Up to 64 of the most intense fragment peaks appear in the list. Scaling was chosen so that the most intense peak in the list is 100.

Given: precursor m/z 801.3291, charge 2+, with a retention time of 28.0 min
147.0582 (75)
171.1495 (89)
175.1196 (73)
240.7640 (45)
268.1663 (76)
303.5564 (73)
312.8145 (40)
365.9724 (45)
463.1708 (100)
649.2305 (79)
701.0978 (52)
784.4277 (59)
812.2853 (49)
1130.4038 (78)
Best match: VVC[+71.0371]VGM[+15.9949]NYADHC[+47.9847]R
Confidence in the match: tentative
Alternative assignments: none found
Peak labels: {"a2": 171.1495, "y1": 175.1196, "y3": 463.1708, "y5": 649.2305, "y6": 812.2853, "y9": 1130.4038}

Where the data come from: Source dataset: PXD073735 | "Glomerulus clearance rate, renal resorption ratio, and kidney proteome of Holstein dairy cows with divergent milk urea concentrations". In terms of species, the sample is from Bos taurus. Sample details: strain: German Holstein; material: kidney cortex and medulla; medium: total mixed ration, 15% crude protein. The peptides come from proteins digested with trypsin. What were the spectra measured on? Q Exactive HF.